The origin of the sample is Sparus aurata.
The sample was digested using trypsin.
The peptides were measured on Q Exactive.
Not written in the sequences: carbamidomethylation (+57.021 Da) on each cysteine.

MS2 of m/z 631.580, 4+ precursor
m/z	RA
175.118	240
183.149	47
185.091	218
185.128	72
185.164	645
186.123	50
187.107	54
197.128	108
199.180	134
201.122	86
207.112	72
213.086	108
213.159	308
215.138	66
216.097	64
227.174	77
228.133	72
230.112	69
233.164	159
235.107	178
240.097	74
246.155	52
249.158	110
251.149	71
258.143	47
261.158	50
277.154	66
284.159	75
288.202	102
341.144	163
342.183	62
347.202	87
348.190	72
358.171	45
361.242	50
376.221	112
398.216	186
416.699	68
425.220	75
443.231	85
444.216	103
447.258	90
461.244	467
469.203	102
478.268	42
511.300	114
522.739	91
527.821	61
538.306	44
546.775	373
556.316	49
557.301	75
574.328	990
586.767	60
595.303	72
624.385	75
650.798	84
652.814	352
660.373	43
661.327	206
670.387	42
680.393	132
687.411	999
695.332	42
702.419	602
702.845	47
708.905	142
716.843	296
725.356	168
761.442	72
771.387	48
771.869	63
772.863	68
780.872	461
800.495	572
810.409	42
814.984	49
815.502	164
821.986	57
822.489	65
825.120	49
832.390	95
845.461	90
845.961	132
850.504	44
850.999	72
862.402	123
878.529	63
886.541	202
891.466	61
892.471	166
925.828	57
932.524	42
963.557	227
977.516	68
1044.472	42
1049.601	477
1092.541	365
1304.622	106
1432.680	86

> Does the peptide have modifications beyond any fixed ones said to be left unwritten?
No, nothing to report.

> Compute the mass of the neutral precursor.
Applying (m/z − 1.00728) × 4 yields 2522.291 Da.

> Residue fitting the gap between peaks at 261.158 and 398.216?
The step is 137.058; histidine (H) has residue mass 137.059 and matches it.

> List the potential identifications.
FIHLLHSEDPDQQYLILNTAR
Probability: 0.99

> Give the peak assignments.
175.118,y1
185.091,int. DP-28
199.180,int. LL-28
213.086,int. DP
216.097,int. NT
227.174,int. LL
228.133,int. LN
233.164,a2
246.155,y2
249.158,int. YL-28
251.149,int. IH
261.158,b2
277.154,int. YL
341.144,int. PDQ
347.202,y3
398.216,b3
443.231,y4-18
444.216,y4-17
461.244,y4
469.203,int. PDQQ
511.300,b4
546.775,b9(2+)
556.316,y5-18
557.301,y5-17
574.328,y5
595.303,b10(2+)
624.385,b5
652.814,b11(2+)
670.387,y6-17
687.411,y6
716.843,b12(2+)
761.442,b6
771.869,b13-18(2+)
780.872,b13(2+)
800.495,y7
862.402,b14(2+)
963.557,y8
977.516,b8
1092.541,b9
1304.622,b11
1432.680,b12
Probable second peptide in the scan: VIYALPMLTIK (2+, m/z 631.38): b2 213.159, y3 361.242, b3 376.221, b4 447.258, y6 702.419, y7 815.502, y8 886.541, y9 1049.601